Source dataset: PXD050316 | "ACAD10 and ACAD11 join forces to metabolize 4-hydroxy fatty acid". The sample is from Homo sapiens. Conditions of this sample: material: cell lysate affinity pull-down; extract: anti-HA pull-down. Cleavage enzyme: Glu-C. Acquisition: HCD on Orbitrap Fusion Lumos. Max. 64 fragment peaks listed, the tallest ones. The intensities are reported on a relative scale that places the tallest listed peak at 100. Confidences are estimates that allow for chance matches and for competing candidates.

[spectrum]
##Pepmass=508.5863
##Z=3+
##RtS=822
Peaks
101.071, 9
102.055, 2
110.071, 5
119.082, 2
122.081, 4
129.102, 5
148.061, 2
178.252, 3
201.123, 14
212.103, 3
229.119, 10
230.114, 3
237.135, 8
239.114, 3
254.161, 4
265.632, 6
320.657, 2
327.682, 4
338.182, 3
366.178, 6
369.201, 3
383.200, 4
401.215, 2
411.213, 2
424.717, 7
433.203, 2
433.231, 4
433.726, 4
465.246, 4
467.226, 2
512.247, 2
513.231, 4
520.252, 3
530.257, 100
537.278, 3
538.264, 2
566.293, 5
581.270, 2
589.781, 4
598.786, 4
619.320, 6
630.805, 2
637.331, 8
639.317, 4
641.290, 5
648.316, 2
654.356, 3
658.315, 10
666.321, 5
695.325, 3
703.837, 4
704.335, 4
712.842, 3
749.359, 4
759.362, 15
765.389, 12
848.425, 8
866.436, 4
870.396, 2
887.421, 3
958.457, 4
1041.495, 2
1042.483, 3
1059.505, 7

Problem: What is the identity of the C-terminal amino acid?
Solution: Glutamate, symbol E.

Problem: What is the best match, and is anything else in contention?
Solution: {"VEVHTAQTQPREE": "confident"}

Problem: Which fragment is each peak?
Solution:
| m/z | ion |
|---|---|
| 101.071 | imm(Q) |
| 102.055 | imm(E) |
| 110.071 | imm(H) |
| 148.061 | y1 |
| 201.123 | a2 |
| 212.103 | int. QT-H2O |
| 229.119 | b2 |
| 230.114 | int. QT |
| 237.135 | int. VH |
| 239.114 | int. HT |
| 254.161 | int. PR |
| 265.632 | y4++ |
| 320.657 | y5-H2O++ |
| 338.182 | int. VHT |
| 366.178 | int. EVH |
| 383.200 | b7++ |
| 424.717 | b8-H2O++ |
| 433.203 | y3 |
| 433.726 | b8++ |
| 465.246 | b4 |
| 467.226 | int. EVHT |
| 512.247 | y4-H2O |
| 513.231 | y4-NH3 |
| 530.257 | y4 |
| 566.293 | b5 |
| 589.781 | y10-H2O++ |
| 598.786 | y10++ |
| 619.320 | b6-H2O |
| 637.331 | b6 |
| 639.317 | y11-H2O++ |
| 641.290 | y5-NH3 |
| 648.316 | y11++ |
| 658.315 | y5 |
| 703.837 | y12-H2O++ |
| 704.335 | y12-NH3++ |
| 712.842 | y12++ |
| 759.362 | y6 |
| 765.389 | b7 |
| 848.425 | b8-H2O |
| 866.436 | b8 |
| 870.396 | y7-NH3 |
| 887.421 | y7 |
| 958.457 | y8 |
| 1041.495 | y9-H2O |
| 1042.483 | y9-NH3 |
| 1059.505 | y9 |

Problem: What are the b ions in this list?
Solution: b2, b4, b5, b6, b7 and b8.

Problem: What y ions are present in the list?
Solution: y1, y3, y4, y5, y6, y7, y8, y9, y10, y11 and y12.

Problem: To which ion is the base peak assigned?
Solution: m/z 530.257 is assigned as y4, that is, the last 4 residues (PREE), charge 1+.

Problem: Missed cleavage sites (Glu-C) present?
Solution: 2 missed, following E2 and E12.